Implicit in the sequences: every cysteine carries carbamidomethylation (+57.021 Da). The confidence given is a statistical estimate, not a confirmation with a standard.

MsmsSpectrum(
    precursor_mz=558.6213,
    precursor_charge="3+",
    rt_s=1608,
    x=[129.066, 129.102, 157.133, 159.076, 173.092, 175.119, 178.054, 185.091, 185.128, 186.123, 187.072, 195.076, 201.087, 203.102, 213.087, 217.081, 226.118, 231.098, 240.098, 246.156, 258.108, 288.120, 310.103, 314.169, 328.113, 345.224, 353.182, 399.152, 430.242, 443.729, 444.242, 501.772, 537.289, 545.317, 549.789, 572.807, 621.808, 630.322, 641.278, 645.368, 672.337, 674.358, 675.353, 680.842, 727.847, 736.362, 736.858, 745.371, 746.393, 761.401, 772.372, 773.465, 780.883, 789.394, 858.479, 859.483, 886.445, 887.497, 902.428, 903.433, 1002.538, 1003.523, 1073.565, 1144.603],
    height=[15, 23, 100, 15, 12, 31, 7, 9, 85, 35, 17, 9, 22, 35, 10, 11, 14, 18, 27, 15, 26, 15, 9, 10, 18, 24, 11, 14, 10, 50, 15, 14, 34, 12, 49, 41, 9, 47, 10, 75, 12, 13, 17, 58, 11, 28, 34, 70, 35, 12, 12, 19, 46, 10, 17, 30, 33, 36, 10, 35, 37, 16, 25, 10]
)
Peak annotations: a2 at 157.133, internal DA-CO at 159.076, internal AE-CO at 173.092, y1 at 175.119, b2 at 185.128, internal DA at 187.072, internal AE at 201.087, internal ET-CO at 203.102, internal ET-H2O at 213.087, internal TD at 217.081, internal ET at 231.098, y2 at 246.156, internal DAA at 258.108, internal TDA at 288.120, b3 at 314.169, y3 at 345.224, y9^2+ at 501.772, y10^2+ at 537.289, y11^2+ at 572.807, y12-NH3^2+ at 621.808, y12^2+ at 630.322, y6 at 645.368, y13-NH3^2+ at 672.337, y13^2+ at 680.842, y14-H2O^2+ at 736.362, y14-NH3^2+ at 736.858, y14^2+ at 745.371, y15-NH3^2+ at 772.372, y7 at 773.465, y15^2+ at 780.883, y8 at 887.497, y9 at 1002.538, y10 at 1073.565, y11 at 1144.603
Suggested sequence: LAETDAADNKSNVVAR [0.99]
PTMs: none
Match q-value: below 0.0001
Protein match: Sugar ABC transporter ATPase (RAM_03775, A0A9R0NRI2)
Position in protein: 313-328
Protein's organism: Amycolatopsis mediterranei
Measured neutral mass: 1672.842 Da

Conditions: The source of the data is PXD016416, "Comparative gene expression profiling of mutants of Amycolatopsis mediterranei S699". Origin (species): Amycolatopsis mediterranei S699. Proteome profiling compares wild type Amycolatopsis mediterranei S699 with the mutant DCO#34, which produces 24-desmethylrifamycin B, at 42 h and 96 h of growth to study how rifamycin and its analog are made. A strain that does not produce the analog serves as negative control. Experimental condition: material: cells. The proteins had been digested by trypsin. Instrument for these spectra: Q Exactive.